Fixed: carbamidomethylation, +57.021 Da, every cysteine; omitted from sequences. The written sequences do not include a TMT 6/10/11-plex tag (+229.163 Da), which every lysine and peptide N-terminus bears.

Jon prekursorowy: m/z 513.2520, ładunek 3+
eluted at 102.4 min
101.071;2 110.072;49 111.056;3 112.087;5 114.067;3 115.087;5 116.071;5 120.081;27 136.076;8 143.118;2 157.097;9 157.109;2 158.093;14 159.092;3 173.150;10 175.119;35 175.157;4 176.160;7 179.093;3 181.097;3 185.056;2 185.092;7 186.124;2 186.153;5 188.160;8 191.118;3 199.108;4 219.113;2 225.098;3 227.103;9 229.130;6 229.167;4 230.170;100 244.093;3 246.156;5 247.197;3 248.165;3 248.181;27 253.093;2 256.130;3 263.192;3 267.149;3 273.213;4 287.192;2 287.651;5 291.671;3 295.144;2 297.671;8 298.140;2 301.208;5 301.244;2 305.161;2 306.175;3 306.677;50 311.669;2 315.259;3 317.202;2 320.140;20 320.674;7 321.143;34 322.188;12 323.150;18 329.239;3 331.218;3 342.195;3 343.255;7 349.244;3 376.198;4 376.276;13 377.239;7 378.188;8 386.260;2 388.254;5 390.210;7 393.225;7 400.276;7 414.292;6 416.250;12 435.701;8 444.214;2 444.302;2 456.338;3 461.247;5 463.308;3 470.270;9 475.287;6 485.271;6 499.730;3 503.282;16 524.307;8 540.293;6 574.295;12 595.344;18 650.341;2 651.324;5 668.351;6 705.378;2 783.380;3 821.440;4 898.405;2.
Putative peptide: WSHDDQFFAR
Estimated confidence: very high, 99%
Other contenders: none found
Modifications: only the fixed ones; Molecular formula: C68[13C]4H97N18[15N]O19; Explained intensity: 43%; Bonds covered: 9 of 9; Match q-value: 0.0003; Source protein: RRM domain-containing protein (EMIHUDRAFT_51173, R1BWM0); Species: Emiliania huxleyi; Precursor neutral mass: 1536.734 Da; Order not fixed by the main ion series: none
Identified fragments: 101.07 -> imm Q, 110.07 -> imm H, 112.09 -> imm R-NH3, 120.08 -> imm F, 157.11 -> y(1)-H2O, 158.09 -> y(1)-NH3, 159.09 -> imm W, 175.12 -> y(1), 229.13 -> y(2)-NH3, 230.17 -> cleaved tag, 246.16 -> y(2), 311.67 -> b(3)-H2O++, 320.67 -> b(3)++, 376.20 -> y(3)-NH3, 378.19 -> b(4)++, 388.25 -> a(1), 393.23 -> y(3), 416.25 -> b(1), 435.70 -> b(5)++, 475.29 -> a(2), 485.27 -> b(2)-H2O, 499.73 -> b(6)++, 503.28 -> b(2), 540.29 -> y(4), 651.32 -> y(5)-NH3, 668.35 -> y(5), 783.38 -> y(6), 898.41 -> y(7)

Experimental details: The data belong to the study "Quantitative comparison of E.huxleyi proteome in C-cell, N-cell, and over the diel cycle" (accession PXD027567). This sample is of Emiliania huxleyi origin. Proteolytic enzyme: trypsin. MS/MS on Q Exactive HF, fragmentation by HCD.